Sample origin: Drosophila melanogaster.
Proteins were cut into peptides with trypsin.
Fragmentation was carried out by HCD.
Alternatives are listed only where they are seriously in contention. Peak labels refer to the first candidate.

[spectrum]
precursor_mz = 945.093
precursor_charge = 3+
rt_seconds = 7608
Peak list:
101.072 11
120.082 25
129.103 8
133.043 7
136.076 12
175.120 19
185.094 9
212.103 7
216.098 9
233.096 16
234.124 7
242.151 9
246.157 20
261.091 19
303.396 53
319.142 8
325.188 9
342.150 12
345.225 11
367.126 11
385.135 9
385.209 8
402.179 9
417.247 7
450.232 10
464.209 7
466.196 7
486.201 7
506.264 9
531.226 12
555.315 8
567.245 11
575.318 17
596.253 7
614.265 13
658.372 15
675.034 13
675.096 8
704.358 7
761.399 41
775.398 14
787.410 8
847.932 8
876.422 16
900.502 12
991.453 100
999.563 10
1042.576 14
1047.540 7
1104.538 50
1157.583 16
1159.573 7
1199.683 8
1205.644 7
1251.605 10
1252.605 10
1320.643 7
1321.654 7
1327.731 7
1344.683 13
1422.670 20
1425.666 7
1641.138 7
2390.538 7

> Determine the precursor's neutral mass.
In daltons, 2832.257, from (m/z − 1.00728) × 3.

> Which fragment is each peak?
991.45 y8 | 1104.54 y9 | 761.40 y6 | 120.08 Imm-F | 1422.67 y12 | 246.16 y2 | 261.09 b2 | 175.12 y1 | 575.32 y5 | 876.42 y7 | 233.10 a2 | 614.27 b6-18 | 136.08 Imm-Y | 531.23 b5 | 342.15 b3-18 | 345.23 y3 | 101.07 Imm-Q | 1252.61 y10 13C | 1251.61 y10 | 216.10 internal NT | 402.18 internal QC[+57.0215]I | 242.15 internal IQ | 319.14 internal GNF | 466.20 internal NTYS | 133.04 Imm-C(cam)

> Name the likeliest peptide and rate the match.
EMVGNTYSQC[+57.0215]IQGNFLN[+0.9840]DWTEVAR
Match confidence: confident, 99%
Lower-ranked matches: none found